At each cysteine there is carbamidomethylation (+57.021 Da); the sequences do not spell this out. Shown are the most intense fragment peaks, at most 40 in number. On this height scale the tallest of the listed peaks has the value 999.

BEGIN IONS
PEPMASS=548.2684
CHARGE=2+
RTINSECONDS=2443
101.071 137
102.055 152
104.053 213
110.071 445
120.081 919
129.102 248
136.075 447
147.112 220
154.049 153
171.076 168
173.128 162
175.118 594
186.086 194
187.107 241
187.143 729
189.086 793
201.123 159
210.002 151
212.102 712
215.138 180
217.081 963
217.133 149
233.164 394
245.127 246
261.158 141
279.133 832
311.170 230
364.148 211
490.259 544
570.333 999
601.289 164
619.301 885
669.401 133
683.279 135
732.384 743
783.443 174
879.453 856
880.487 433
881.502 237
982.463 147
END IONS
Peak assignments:
| m/z | ion |
|---|---|
| 217.081 | b_2 |
| 120.081 | imm. F |
| 619.301 | y_5 |
| 879.453 | y_7 |
| 189.086 | a_2 |
| 732.384 | y_6 |
| 175.118 | y_1 |
| 490.259 | y_4 |
| 233.164 | internal FL-CO |
| 364.148 | b_3 |
| 601.289 | y_5-H2O |
| 173.128 | internal SI-CO |
| 201.123 | internal SI |
| 102.055 | imm. E |
| 261.158 | internal FL |
Ranking:
* SEFLESIDR: very high
Molecular formula: C47H74N12O18
Intensity explained: 49%
Backbone bonds with an ion: 5 of 8
Termini: one end was not made by the enzyme
Order taken from the database: S1-E2, S6-D8

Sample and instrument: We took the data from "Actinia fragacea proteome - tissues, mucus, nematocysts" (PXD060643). Sample organism: Actinia fragacea. Conditions of this sample: extract: SDT buffer protein extract, trypsin digest. The peptides come from proteins digested with trypsin. Precursors were fragmented using HCD; instrument: Q Exactive HF.